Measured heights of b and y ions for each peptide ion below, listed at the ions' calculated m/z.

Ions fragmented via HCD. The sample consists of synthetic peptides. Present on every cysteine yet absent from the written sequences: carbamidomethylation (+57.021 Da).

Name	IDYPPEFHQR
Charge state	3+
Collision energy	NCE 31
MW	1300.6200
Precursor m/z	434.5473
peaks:
"455.73","100" = y7++
"813.40","51" = y6+
"407.20","32" = y6++
"229.12","13" = b2+
"175.12","12" = y1+
"587.30","10" = y4+
"910.45","9" = y7+
"716.35","7" = y5+
"537.26","6" = y8++
"303.18","4" = y2+
"440.24","4" = y3+
"220.62","2" = y3++
"594.78","2" = y9++
"358.68","1" = y5++
"294.16","1" = y4++
"392.18","1" = b3+
"489.23","1" = b4+

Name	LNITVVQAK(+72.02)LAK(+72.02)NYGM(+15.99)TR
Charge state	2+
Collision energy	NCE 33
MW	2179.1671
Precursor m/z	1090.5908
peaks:
"228.13","100" = b2+
"341.22","72" = b3+
"175.12","48" = y1+
"1141.57","32" = y9+
"957.45","26" = y7+
"1540.78","20" = y12+
"442.27","19" = b4+
"1412.72","17" = y11+
"757.33","16" = y6+
"1341.68","15" = y10+
"1028.48","15" = y8+
"640.40","13" = b6+

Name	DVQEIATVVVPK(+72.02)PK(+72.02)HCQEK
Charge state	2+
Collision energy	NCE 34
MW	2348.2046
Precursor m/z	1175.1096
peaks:
"472.20","100" = b4+
"343.16","50" = b3+
"585.29","31" = b5+
"215.10","19" = b2+
"147.11","12" = y1+

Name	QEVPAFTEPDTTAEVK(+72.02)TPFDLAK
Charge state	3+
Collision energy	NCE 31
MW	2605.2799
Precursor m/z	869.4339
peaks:
"690.38","100" = y6+
"357.18","85" = b3+
"791.43","63" = y7+
"147.11","60" = y1+
"258.11","57" = b2+
"991.55","42" = y8+
"1219.66","27" = y10+
"218.15","21" = y2+
"1090.61","20" = y9+
"902.43","19" = b8+
"773.38","13" = b7+
"1290.69","13" = y11+
"852.94","12" = y15++
"446.26","11" = y4+
"525.27","10" = b5+
"672.34","9" = b6+
"331.23","7" = y3+
"1175.10","7" = y21++
"345.69","6" = y6++
"1230.59","6" = b22++
"917.46","5" = y16++
"1391.74","5" = y12+
"545.81","4" = y9++
"999.48","3" = b9+
"1125.56","2" = y20++

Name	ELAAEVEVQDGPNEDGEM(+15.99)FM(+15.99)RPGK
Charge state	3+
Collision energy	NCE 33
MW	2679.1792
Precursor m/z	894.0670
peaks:
"243.13","100" = b2+
"798.84","89" = y14++
"314.17","84" = b3+
"1084.49","84" = y9+
"301.19","81" = y3+
"969.92","39" = y17++
"147.11","37" = y1+
"457.29","32" = y4+
"856.36","30" = y15++
"770.33","28" = y13++
"1083.98","28" = y19++
"514.25","22" = b5+
"385.21","17" = b4+

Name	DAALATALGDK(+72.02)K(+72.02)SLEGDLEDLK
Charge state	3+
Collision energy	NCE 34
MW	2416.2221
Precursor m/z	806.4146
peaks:
"258.11","100" = b3+
"1118.56","68" = y10+
"187.07","66" = b2+
"789.40","65" = y7+
"918.44","52" = y8+
"260.20","37" = y2+
"1031.53","33" = y9+
"147.11","31" = y1+
"1318.67","26" = y11+
"617.35","25" = y5+
"371.19","25" = b4+
"375.22","18" = y3+
"504.27","16" = y4+
"614.31","15" = b7+
"442.23","14" = b5+
"732.38","12" = y6+
"902.46","10" = y15++
"1690.84","7" = y14+
"727.40","6" = b8+
"543.28","6" = b6+
"1151.60","5" = y21++
"309.18","4" = y5++

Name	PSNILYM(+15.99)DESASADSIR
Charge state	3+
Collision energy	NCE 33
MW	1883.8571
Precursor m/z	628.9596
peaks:
"175.12","100" = y1+
"375.24","62" = y3+
"490.26","23" = y4+
"412.22","21" = b4+
"525.30","13" = b5+
"288.20","9" = y2+
"185.09","5" = b2+

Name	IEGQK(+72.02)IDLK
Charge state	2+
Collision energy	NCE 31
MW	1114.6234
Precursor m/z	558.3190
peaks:
"873.50","100" = y7+
"856.44","83" = b7+
"260.20","64" = y2+
"243.13","52" = b2+
"147.11","51" = y1+
"688.42","44" = y5+
"375.22","41" = y3+
"628.33","30" = b5+
"1002.55","29" = y8+
"969.53","15" = b8+
"428.21","15" = b4+
"300.16","13" = b3+
"816.48","13" = y6+
"488.31","10" = y4+
"408.74","7" = y6++

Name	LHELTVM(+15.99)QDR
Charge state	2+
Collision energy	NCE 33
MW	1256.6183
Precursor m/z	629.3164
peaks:
"251.15","100" = b2+
"1007.48","66" = y8+
"380.19","55" = b3+
"572.77","41" = y9++
"878.44","36" = y7+
"765.36","23" = y6+
"175.12","14" = y1+
"664.31","8" = y5+
"565.24","6" = y4+
"493.28","6" = b4+
"418.20","4" = y3+
"594.32","2" = b5+
"693.39","2" = b6+

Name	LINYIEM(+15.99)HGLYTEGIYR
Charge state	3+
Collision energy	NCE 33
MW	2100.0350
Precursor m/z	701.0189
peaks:
"901.44","100" = y7+
"1071.55","90" = y9+
"175.12","76" = y1+
"738.38","60" = y6+
"1014.53","42" = y8+
"508.29","37" = y4+
"1208.61","28" = y10+
"604.81","25" = y10++
"227.18","21" = b2+
"637.33","20" = y5+
"893.44","13" = b7+
"536.28","11" = y9++
"1200.61","10" = b10+

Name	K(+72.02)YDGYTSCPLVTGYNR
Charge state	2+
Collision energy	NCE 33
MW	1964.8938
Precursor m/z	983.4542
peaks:
"919.50","100" = y8+
"610.29","69" = y5+
"509.25","27" = y4+
"479.21","22" = b3+
"175.12","20" = y1+
"709.36","20" = y6+
"364.19","19" = b2+
"536.24","16" = b4+
"1487.69","13" = y13+
"289.16","6" = y2+
"699.30","5" = b5+
"452.23","4" = y3+

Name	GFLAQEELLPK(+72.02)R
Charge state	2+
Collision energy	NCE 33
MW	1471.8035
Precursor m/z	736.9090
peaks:
"175.12","100" = y1+
"472.29","47" = y3+
"318.18","27" = b3+
"205.10","22" = b2+
"956.54","14" = y7+
"827.50","13" = y6+
"585.37","12" = y4+
"1155.64","10" = y9+
"698.46","8" = y5+
"1084.60","7" = y8+
"389.22","5" = b4+
"517.28","3" = b5+

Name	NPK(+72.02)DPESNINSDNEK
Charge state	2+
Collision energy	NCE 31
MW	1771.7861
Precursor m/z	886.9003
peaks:
"1246.55","100" = y11+
"829.88","48" = y14++
"527.25","43" = b4+
"592.26","42" = y5+
"412.22","31" = b3+
"1361.58","29" = y12+
"1020.46","28" = y9+
"505.23","28" = y4+
"147.11","20" = y1+
"706.30","19" = y6+
"212.10","18" = b2+
"840.37","16" = b7+
"390.20","13" = y3+
"1149.50","10" = y10+
"819.38","9" = y7+
"534.25","9" = b9++
"623.78","6" = y11++
"1067.50","6" = b9+
"1626.69","2" = b14+

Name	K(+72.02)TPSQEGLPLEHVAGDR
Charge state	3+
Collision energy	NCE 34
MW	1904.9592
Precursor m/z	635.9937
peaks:
"993.51","100" = y9+
"1163.62","37" = y11+
"783.37","36" = y7+
"497.26","26" = y9++
"175.12","23" = y1+
"654.33","22" = y6+
"418.20","20" = y4+
"302.17","19" = b2+
"517.27","17" = y5+
"754.38","10" = y14++
"802.90","9" = y15++
"896.46","9" = y8+
"1292.66","9" = y12+
"327.67","7" = y6++
"347.17","6" = y3+
"1106.60","6" = y10+
"582.31","5" = y11++
"800.38","4" = b7+
"646.83","4" = y12++
"710.86","4" = y13++
"1252.64","3" = b11+
"553.80","2" = y10++